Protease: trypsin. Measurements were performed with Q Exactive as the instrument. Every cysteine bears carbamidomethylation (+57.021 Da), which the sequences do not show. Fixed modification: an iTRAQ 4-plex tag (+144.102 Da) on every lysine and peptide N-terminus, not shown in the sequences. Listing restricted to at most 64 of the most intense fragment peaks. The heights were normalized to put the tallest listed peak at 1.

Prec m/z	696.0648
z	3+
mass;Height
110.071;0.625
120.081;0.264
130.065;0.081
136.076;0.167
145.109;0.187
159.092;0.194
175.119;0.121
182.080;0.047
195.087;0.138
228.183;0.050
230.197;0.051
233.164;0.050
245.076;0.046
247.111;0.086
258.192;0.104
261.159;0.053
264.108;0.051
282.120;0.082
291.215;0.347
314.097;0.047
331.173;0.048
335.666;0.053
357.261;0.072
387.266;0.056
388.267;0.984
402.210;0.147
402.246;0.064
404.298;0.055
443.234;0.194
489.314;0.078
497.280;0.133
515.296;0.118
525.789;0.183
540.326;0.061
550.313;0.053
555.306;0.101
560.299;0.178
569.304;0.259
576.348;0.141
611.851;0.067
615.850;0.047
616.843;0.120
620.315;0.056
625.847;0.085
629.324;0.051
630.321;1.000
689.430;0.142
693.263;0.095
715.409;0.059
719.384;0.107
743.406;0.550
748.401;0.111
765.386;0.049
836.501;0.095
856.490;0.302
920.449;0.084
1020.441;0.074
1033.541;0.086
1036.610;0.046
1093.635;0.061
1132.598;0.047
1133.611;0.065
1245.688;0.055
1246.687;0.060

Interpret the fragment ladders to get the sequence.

With m/z 696.0648 and charge 3+, the precursor has a neutral mass of 2085.173 Da.

y series (read from the C-terminus; start 19.018, water plus a proton):
y1 291.215: +272.197 = K(+144.10)
y2 388.267: +97.052 = P
y3 489.314: +101.047 = T
y4 576.348: +87.034 = S
y5 689.430: +113.082 = L/I
y6 836.501: +147.071 = F
y8 1036.610: +200.109 = possibly L/I + S, or T + V
y9 1093.635: +57.025 = G
Difference between MH+ and the last y ion: 992.54 = a stretch that the mass alone does not identify

With a proton (1.007) as the starting point, the b ladder from the N-terminus reads:
b ion 331.173: +330.166 = possibly W, or A + D, or E + G, after taking off the terminal +144.10
b ion 402.210: +71.037 = A
b ion 515.296: +113.086 = L/I
b ion 630.321: +115.025 = D
b ion 743.406: +113.085 = L/I
b ion 856.490: +113.084 = L/I

b 856.490 plus y 1093.635 differs from the neutral mass plus two protons by 137.06 = H

These steps get as far as <330.166>ALDLLHG<200.109>FLSTPK, leaving the gaps open. Any L could be I.

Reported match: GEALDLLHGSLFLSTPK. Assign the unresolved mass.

Gap 330.166 -> [iTRAQ4plex]-GE (330.166)
Gap 200.109 -> SL (200.116)
The whole peptide comes to 2085.171 Da, against 2085.173 measured.

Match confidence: 0.99
Ion assignments: 291.215 -> y1; 388.267 -> y2; 489.314 -> y3; 576.348 -> y4; 689.430 -> y5; 836.501 -> y6; 1036.610 -> y8; 1093.635 -> y9; 615.850 -> y10++; 331.173 -> b2; 402.210 -> b3; 515.296 -> b4; 630.321 -> b5; 743.406 -> b6; 856.490 -> b7; 497.280 -> b8++; 525.789 -> b9++; 569.304 -> b10++; 625.847 -> b11++; 560.299 -> b10-H2O++; 616.843 -> b11-H2O++; 715.409 -> a6; 195.087 -> int. HG; 233.164 -> int. LF-CO; 261.159 -> int. LF; 264.108 -> int. HGS-H2O; 282.120 -> int. HGS; 110.071 -> imm H; 120.081 -> imm F; 145.109 -> whole tag